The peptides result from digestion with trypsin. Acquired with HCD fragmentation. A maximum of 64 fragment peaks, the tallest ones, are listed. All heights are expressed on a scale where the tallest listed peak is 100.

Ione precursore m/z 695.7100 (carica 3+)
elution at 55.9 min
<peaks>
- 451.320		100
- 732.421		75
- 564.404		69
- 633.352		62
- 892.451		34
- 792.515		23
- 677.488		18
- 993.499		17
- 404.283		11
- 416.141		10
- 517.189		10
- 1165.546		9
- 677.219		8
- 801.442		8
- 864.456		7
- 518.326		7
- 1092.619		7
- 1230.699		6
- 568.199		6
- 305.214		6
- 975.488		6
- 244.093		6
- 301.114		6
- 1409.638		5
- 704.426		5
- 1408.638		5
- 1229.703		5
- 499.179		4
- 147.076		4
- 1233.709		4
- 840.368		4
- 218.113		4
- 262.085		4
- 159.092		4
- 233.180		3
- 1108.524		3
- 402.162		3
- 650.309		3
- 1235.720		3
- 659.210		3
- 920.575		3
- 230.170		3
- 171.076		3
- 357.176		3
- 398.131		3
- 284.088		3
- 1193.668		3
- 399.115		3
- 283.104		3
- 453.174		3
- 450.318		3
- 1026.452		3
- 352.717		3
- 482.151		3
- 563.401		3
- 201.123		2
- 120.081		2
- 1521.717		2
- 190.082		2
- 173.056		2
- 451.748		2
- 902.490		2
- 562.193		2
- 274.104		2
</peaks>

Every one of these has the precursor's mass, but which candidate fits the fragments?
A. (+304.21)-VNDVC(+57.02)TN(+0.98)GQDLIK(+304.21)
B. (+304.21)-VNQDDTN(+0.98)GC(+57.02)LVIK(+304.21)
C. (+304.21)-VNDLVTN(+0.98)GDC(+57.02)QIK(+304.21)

Candidate A: (+304.21)-VNDVC(+57.02)TN(+0.98)GQDLIK(+304.21). The counts of b and y ions that match are 17 for A, 5 for B and 6 for C.

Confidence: confident, 99%
Labelled peaks: 173.06 is int N(+0.98)G | 244.09 is int QD | 262.09 is int C(+57.02)T | 274.10 is int TN(+0.98)G | 301.11 is int N(+0.98)GQ | 305.21 is cleaved tag | 357.18 is int QDL | 402.16 is int TN(+0.98)GQ | 404.28 is b1 | 416.14 is int N(+0.98)GQD | 451.32 is y1 | 518.33 is b2 | 564.40 is y2 | 633.35 is b3 | 677.49 is y3 | 704.43 is a4 | 732.42 is b4 | 792.52 is y4 | 864.46 is a5 | 892.45 is b5 | 920.58 is y5 | 975.49 is b6-H2O | 993.50 is b6 | 1092.62 is y7 | 1108.52 is b7 | 1165.55 is b8 | 1193.67 is y8 | 1408.64 is b10 | 1409.64 is b10 M+1 | 1521.72 is b11